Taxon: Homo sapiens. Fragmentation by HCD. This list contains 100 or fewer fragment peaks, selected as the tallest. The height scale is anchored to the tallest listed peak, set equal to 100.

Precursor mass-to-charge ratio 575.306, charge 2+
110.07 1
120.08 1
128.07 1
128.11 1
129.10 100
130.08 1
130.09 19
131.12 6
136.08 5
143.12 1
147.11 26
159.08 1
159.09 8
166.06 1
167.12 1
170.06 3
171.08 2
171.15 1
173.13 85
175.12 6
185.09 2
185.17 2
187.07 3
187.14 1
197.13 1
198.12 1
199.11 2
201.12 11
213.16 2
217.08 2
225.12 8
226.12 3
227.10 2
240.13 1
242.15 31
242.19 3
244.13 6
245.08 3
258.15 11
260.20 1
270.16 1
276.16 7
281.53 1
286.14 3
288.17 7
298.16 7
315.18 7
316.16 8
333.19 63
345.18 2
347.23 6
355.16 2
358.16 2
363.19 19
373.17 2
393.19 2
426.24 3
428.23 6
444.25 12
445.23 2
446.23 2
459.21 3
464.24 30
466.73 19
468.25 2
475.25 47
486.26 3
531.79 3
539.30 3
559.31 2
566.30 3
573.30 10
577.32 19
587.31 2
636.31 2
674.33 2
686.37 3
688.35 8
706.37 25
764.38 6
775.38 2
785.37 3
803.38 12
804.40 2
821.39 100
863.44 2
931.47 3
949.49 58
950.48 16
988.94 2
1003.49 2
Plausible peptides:
  SLKDEITSEK | 99%
Mods: none | Elemental formula: C48H84N12O20 | Explained intensity: 72% | Bond coverage: 9 of 9 | Protein match: Intraflagellar transport protein 52 homolog (IFT52, Q9Y366) | Protein positions: 40-49 | Taxon: Homo sapiens | Precursor neutral mass: 1148.597 Da | Order not fixed by the main ion series: none
Identified fragments: 129.10 [y1-H2O], 821.39 [y7], 173.13 [a2], 949.49 [y8], 475.25 [y8++], 464.24 [y4], 147.11 [y1], 706.37 [y6], 363.19 [y3], 466.73 [y8-NH3++], 130.09 [y1-NH3], 577.32 [y5], 444.25 [b4], 803.38 [y7-H2O], 201.12 [b2], 258.15 [y2-H2O], 573.30 [b5], 688.35 [y6-H2O], 276.16 [y2], 244.13 [internal-KD], 242.19 [internal-LK], 931.47 [y8-H2O], 486.26 [internal-LKDE], 686.37 [b6], 245.08 [internal-DE], 566.30 [p-H2O++], 531.79 [y9++], 459.21 [internal-DEIT], 426.24 [b4-H2O], 559.31 [y5-H2O], 345.18 [y3-H2O], 446.23 [y4-H2O], 373.17 [internal-KDE], 355.16 [internal-KDE-H2O], 217.08 [internal-SE], 358.16 [internal-DEI], 1003.49 [b9]